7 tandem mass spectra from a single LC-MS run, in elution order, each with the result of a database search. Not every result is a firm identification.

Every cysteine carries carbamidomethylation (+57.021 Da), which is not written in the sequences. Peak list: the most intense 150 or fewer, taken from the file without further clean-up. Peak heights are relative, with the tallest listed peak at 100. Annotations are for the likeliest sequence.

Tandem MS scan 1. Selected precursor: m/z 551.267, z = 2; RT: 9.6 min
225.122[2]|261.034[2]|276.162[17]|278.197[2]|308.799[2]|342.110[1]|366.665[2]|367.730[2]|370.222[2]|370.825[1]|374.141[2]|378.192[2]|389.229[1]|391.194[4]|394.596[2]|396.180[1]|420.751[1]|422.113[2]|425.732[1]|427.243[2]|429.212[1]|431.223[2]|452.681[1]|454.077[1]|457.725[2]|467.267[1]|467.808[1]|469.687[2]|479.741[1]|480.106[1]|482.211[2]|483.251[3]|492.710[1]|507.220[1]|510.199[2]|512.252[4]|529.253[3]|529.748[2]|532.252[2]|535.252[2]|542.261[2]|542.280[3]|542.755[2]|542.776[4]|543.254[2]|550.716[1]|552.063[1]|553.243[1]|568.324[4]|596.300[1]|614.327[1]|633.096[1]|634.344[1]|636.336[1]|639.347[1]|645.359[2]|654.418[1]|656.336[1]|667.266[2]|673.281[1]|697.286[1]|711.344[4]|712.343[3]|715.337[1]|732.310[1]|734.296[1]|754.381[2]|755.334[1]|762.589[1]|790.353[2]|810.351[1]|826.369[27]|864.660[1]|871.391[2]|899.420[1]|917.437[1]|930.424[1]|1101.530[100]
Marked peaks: {"276.162": "y2 +TR", "391.194": "y3 +D", "732.310": "y6 +PED", "366.665": "y6 2+", "370.222": "b4", "467.267": "b5 +P", "711.344": "b7 +ED", "826.369": "b8 +D", "871.391": "y7-NH3", "542.261": "precursor-H2O 2+", "542.755": "precursor-NH3 2+", "1101.530": "precursor", "712.343": "b7 iso1"}
Top hit: AAARPEDDTR - 0.90
Chemical formula: C43H72N16O18 | Theoretical neutral mass: 1100.5210 Da | Cleavages seen: 4 of 9 | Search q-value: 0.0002 | From protein: Probable peptidoglycan D,D-transpeptidase FtsI (ftsI, B8H0A0) | Stretches of unproven order: A1-R4, E6-D7, T9-R10

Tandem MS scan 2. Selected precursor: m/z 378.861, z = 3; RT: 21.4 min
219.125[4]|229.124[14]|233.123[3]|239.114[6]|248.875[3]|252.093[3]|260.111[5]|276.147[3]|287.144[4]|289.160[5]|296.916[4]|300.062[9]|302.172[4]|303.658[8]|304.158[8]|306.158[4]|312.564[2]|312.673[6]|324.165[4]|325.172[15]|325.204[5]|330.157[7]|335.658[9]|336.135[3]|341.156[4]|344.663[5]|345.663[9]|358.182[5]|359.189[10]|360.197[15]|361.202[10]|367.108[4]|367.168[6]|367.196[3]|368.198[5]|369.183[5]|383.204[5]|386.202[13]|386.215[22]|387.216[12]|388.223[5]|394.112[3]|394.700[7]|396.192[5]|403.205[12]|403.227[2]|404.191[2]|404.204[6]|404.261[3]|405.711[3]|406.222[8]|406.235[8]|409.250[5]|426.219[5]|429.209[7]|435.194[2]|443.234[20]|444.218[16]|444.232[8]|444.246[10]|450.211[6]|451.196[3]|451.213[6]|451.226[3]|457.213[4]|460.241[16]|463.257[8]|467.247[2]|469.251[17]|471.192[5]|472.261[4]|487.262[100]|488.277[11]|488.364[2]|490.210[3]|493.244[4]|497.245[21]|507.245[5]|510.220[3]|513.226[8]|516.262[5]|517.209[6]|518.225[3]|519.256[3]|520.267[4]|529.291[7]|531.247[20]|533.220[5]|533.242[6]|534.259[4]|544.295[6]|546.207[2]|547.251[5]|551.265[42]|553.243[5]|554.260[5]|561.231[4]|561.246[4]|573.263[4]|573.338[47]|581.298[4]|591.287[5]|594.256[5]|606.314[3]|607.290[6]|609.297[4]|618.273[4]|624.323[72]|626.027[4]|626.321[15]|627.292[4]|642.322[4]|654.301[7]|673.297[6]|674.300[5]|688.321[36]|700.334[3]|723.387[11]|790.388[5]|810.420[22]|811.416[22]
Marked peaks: {"450.211": "y4", "551.265": "y5 +T", "688.321": "y6 +H", "344.663": "y6 2+", "386.215": "y4-CH4SO", "487.262": "y5-CH4SO", "533.242": "y5-H2O", "624.323": "y6-CH4SO", "335.658": "y6-H2O 2+", "723.387": "y7-CH4SO", "810.420": "y8-CH4SO", "387.216": "y4-CH4SO iso1", "388.223": "y4-CH4SO iso2"}
Top hit: FLSVHTM(+15.99)GAR - 0.80

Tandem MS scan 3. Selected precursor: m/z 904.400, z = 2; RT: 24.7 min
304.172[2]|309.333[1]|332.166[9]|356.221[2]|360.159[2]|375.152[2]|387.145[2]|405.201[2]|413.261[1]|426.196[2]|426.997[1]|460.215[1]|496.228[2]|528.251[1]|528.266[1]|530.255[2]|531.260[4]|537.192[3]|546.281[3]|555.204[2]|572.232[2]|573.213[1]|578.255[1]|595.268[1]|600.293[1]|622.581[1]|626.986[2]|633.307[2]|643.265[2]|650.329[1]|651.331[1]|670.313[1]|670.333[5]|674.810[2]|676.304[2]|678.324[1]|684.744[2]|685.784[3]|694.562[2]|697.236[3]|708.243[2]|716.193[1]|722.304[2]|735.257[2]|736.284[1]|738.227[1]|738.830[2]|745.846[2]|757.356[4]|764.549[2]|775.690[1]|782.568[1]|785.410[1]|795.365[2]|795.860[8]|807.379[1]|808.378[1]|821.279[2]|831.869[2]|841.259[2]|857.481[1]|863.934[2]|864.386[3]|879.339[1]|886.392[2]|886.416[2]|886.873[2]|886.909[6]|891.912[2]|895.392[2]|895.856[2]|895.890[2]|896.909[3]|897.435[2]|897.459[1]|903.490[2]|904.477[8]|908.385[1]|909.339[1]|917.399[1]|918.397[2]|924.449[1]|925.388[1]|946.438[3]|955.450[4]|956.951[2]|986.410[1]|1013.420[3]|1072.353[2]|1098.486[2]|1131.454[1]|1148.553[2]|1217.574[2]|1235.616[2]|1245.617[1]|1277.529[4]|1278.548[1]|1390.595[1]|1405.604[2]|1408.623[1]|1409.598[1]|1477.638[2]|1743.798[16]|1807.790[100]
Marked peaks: {"528.251": "y4", "670.333": "y6 +AA", "757.356": "y7 +S", "886.392": "y8 +E", "1277.529": "y11 +FED", "1405.604": "y12 +Q", "738.830": "y13 2+ +A", "795.365": "y14 2+ +I", "332.166": "b3 +AM(+15.99)I", "531.260": "b5 +AQ", "678.324": "b6 +F", "807.379": "b7 +E", "304.172": "a3", "650.329": "a6", "895.392": "precursor-H2O 2+", "1807.790": "precursor", "651.331": "a6 iso1", "895.890": "precursor-H2O 2+ iso1"}
Top hit: AM(+15.99)IAQFEDESAADHTR - 0.90
Chemical formula: C74H114N22O29S | Theoretical neutral mass: 1806.7843 Da | Cleavages seen: 10 of 15 | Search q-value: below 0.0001 | From protein: N-acetyl-gamma-glutamyl-phosphate reductase (argC, B8H555) | Stretches of unproven order: A1-M2, D13-R16

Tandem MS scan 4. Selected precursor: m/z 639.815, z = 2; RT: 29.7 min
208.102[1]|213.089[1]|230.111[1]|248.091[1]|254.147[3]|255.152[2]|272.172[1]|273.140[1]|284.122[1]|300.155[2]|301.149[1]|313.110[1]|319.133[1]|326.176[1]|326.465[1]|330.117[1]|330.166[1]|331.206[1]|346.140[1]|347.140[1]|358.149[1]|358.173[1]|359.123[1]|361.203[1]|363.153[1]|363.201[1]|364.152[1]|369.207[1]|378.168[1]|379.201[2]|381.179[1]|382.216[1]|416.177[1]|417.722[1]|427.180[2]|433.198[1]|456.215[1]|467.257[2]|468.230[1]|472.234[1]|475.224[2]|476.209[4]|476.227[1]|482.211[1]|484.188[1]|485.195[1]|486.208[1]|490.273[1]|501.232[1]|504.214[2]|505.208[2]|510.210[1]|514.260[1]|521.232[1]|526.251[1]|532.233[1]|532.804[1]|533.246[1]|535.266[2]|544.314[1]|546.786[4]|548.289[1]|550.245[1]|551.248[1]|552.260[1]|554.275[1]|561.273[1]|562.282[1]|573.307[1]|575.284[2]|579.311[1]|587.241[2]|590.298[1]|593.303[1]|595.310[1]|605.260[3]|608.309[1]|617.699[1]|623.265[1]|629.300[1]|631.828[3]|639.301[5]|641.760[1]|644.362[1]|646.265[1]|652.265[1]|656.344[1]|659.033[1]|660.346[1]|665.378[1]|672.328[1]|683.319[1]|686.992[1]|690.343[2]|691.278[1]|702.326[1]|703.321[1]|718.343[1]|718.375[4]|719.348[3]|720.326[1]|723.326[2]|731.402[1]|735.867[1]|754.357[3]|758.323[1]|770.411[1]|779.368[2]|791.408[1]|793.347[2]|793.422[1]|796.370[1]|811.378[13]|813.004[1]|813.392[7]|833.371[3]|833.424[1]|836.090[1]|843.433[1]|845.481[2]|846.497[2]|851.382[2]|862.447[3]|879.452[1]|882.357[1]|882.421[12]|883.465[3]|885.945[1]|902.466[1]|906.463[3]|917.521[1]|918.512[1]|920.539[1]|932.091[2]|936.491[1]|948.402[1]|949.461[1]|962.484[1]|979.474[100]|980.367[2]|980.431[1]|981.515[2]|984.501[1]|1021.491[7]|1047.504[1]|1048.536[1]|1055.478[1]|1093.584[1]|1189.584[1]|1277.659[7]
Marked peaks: {"754.357": "y6", "811.378": "y7 +G", "882.421": "y8 +A", "979.474": "y9 +P", "546.786": "y10 2+ +I", "300.155": "b3 +ADI", "433.198": "y8-NH3 2+", "1189.584": "y11-H2O", "379.201": "b4-H2O", "330.166": "int TLD", "605.260": "int PAGDYT"}
Top hit: ADIPAGDYTLDK - 0.90
Chemical formula: C56H87N13O21 | Theoretical neutral mass: 1277.6139 Da | Cleavages seen: 5 of 11 | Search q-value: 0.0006 | From protein: YceI-like domain protein (CCNA_02692, A0A0H3CB88) | Stretches of unproven order: A1-D2, D7-K12

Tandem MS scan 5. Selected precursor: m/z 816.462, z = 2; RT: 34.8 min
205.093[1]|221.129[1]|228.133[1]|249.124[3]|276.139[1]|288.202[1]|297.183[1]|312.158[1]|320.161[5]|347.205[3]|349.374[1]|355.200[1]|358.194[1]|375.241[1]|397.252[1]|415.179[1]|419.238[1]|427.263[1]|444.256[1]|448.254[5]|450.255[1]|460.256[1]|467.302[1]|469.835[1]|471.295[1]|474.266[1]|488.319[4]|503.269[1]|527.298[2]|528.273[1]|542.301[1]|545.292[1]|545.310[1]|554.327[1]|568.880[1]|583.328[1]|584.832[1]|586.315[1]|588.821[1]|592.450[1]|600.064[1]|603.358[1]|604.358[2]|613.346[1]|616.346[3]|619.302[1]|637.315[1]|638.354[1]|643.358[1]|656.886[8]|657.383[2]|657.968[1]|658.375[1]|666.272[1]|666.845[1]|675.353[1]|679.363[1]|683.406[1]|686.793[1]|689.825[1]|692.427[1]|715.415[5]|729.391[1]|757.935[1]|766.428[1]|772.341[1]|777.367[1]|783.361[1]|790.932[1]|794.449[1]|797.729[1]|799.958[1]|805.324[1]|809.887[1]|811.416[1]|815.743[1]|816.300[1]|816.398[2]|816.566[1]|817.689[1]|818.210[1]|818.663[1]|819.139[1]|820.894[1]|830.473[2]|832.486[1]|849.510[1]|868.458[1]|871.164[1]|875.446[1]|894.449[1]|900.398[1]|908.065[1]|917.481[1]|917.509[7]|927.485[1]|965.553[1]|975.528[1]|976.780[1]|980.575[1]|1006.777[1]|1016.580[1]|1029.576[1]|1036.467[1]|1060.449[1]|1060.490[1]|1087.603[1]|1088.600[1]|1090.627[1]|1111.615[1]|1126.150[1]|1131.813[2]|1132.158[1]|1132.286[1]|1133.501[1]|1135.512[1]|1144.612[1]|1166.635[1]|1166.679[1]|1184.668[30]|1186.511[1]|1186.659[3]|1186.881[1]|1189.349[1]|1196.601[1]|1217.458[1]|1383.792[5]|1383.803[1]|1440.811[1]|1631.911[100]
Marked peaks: {"488.319": "y4", "830.473": "y7 +NLD", "917.509": "y8 +S", "1016.580": "y9 +V", "1087.603": "y10 +A", "1184.668": "y11 +P", "656.886": "y12 2+ +K", "1383.792": "y13 +A", "249.124": "b2 +TF", "320.161": "b3 +A", "448.254": "b4 +K", "545.310": "b5 +P", "616.346": "b6 +A", "715.415": "b7 +V", "1029.576": "b10 +SNL", "1144.612": "b11 +D", "471.295": "y4-NH3", "586.315": "y5-NH3", "450.255": "y8-H2O 2+", "527.298": "b5-H2O", "221.129": "a2", "1631.911": "precursor", "228.133": "int NL", "355.200": "int PAVS", "657.383": "y12 2+ iso1", "1088.600": "y10 iso1"}
Top hit: TFAKPAVSNLDLTVR - 0.99
Chemical formula: C73H122N20O22 | Theoretical neutral mass: 1630.9043 Da | Cleavages seen: 9 of 14 | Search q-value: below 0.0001 | From protein: ABC transporter ATP-binding protein (CCNA_00881, A0A0H3C816) | Stretches of unproven order: T1-F2, N9-L10, L12-R15

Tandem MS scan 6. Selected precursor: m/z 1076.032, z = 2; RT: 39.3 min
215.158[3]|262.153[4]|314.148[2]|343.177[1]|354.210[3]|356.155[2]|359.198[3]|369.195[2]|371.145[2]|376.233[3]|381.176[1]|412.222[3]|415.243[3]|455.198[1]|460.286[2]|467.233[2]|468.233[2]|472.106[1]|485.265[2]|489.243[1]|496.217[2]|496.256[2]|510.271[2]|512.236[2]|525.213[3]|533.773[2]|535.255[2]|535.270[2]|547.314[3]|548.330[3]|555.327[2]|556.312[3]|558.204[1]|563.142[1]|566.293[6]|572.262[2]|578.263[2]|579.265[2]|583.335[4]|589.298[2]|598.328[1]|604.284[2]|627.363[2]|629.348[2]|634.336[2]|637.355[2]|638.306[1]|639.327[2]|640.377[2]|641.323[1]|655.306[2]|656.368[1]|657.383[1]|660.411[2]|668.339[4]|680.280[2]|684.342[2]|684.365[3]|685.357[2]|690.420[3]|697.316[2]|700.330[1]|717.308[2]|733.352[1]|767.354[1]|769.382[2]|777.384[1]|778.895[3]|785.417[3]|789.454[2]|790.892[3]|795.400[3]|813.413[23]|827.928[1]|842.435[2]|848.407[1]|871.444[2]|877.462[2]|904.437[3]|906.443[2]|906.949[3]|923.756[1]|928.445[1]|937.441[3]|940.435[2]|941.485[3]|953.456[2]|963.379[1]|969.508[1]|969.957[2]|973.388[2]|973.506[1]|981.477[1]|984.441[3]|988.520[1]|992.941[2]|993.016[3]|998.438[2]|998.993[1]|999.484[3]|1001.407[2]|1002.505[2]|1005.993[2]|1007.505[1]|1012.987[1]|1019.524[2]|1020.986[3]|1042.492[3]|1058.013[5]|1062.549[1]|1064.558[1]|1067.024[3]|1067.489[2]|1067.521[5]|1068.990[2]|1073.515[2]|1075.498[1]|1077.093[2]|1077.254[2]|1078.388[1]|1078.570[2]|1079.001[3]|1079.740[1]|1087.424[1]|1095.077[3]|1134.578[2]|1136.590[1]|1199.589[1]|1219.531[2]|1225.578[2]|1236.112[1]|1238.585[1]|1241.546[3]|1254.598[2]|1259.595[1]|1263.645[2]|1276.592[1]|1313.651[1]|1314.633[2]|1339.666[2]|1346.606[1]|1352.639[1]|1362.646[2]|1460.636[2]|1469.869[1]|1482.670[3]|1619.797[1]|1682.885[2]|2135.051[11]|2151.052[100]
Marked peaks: {"262.153": "y2 +SR", "460.286": "y4 +VV", "547.314": "y5 +S", "660.411": "y6 +I", "789.454": "y7 +E", "1134.578": "y10 +TDE", "641.323": "y11 2+ +F", "684.365": "b7", "813.413": "b8 +E", "1362.646": "b13", "1263.645": "y11-H2O", "566.293": "b6-NH3", "795.400": "b8-H2O", "999.484": "b10-H2O", "785.417": "a8", "1067.024": "precursor-H2O 2+", "1067.521": "precursor-NH3 2+"}
Top hit: GVNAQLTEGFTDEEISVVSR - 0.90
Chemical formula: C91H147N25O35 | Theoretical neutral mass: 2150.0491 Da | Cleavages seen: 9 of 19 | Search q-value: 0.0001 | From protein: MarR/EmrR-family transcriptional regulator (CCNA_00400, A0A0H3C4H6) | Stretches of unproven order: G1-T7, T11-E13, S19-R20
Probable second peptide in the scan: AAGIGDIGWSYGQSGVVCTVR, 2+, precursor 1077.03. Ions: y4 535.270, y5 634.336, y8 877.462, y10 1062.549

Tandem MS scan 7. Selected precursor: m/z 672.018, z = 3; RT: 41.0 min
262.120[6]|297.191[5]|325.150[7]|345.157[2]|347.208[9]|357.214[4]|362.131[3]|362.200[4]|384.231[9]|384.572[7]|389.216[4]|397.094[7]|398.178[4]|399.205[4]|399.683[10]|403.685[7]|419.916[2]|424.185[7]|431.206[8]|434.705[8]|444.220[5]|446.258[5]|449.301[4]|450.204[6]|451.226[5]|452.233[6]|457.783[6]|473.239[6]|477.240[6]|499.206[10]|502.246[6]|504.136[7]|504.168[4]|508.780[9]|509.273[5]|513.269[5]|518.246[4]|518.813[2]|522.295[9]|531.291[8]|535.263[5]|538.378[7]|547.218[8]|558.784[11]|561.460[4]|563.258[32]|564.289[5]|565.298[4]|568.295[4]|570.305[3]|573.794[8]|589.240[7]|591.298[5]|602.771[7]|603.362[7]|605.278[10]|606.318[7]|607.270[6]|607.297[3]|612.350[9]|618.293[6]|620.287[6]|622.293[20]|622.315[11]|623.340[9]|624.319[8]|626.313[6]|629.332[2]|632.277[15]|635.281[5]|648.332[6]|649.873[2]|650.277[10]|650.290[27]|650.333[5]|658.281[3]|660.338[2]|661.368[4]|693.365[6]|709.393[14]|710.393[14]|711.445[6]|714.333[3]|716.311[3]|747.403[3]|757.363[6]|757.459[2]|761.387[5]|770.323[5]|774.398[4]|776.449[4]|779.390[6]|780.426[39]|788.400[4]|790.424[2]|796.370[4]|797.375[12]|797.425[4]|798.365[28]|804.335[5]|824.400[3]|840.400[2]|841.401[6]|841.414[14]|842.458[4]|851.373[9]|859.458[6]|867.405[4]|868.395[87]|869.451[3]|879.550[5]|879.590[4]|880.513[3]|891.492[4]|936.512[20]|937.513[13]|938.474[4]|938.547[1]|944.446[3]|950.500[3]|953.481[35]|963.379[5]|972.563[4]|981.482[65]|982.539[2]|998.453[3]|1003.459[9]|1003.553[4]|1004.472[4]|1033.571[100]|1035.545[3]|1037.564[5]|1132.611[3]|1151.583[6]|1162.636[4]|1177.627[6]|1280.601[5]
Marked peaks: {"709.393": "y6", "780.426": "y7 +A", "936.512": "y9 +GV", "1033.571": "y10 +P", "790.424": "y15 2+", "563.258": "b4", "650.290": "b5 +S", "868.395": "b7 +FA", "434.705": "b7 2+", "981.482": "b8 +I", "357.214": "y3-NH3", "508.780": "y10-NH3 2+", "632.277": "b5-H2O", "851.373": "b7-NH3", "535.263": "a4", "622.293": "a5", "840.400": "a7", "953.481": "a8", "262.120": "int FN", "513.269": "int PGVAST", "937.513": "y9 iso1"}
Top hit: RDYQSFAIPGVASTFNLK - 0.90
Chemical formula: C92H140N24O27 | Theoretical neutral mass: 2013.0320 Da | Cleavages seen: 8 of 17 | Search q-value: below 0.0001 | From protein: TonB dependent receptor (CCNA_03615, A0A0H3CDK2) | Stretches of unproven order: R1-Y3, F6-A7, G10-V11, S13-K18

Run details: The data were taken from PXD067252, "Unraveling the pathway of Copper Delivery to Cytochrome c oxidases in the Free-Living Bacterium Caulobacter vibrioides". The analysed material came from Caulobacter vibrioides NA1000. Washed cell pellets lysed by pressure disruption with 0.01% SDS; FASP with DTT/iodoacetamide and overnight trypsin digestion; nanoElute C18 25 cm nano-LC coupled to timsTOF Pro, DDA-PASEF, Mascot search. Sample details: strain: NA1000; material: whole cells. Digestion was done with trypsin. Acquired on timsTOF Pro.